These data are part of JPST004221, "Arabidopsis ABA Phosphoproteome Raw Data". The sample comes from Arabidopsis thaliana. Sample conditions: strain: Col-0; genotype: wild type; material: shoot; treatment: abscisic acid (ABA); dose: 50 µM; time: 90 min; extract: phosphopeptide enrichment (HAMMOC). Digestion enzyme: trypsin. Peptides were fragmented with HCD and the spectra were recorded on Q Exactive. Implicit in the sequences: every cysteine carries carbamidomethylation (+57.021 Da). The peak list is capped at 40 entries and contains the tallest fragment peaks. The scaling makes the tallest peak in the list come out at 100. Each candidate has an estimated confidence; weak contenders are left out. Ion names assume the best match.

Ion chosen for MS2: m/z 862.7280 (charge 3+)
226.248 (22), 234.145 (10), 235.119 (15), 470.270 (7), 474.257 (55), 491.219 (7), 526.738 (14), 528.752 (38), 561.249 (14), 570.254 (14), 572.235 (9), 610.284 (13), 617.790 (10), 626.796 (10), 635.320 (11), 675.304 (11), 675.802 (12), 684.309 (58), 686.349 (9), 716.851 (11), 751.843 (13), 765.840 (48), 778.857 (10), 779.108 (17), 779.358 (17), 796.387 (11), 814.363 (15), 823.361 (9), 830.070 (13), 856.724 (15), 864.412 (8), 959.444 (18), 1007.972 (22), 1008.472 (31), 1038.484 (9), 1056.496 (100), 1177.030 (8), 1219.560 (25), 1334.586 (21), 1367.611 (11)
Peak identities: y2 = 234.145, y4 = 470.270, y6 = 686.349, y9 = 959.444, y10 = 1056.496, y10^2 = 528.752, y11 = 1219.560, y11^2 = 610.284, y12 = 1334.586, y19^2 = 1007.972, b2 = 235.119, b4 = 572.235, b8^2 = 491.219, b9^2 = 526.738, b10^2 = 570.254, b11^2 = 626.796, b12 = 1367.611, b12^2 = 684.309, b13^2 = 765.840, b14^2 = 814.363, y10-18 = 1038.484, b4-98 = 474.257, b10-18^2 = 561.249, b11-18^2 = 617.790, b12-98^2 = 635.320, b12-18^2 = 675.304, b12-17^2 = 675.802, b13-98^2 = 716.851, precursor-98^3 = 830.070, precursor-18^3 = 856.724, y19^2+i = 1008.472
Ranked matches:
- HPRT[Phospho]PPTNASLDYPSADSEHVSK 99%
Formula: C107H165N32O41P | Calculated mass: 2585.1548 Da | Precursor mass error: +2.9 ppm | Bonds covered: 12 of 22 | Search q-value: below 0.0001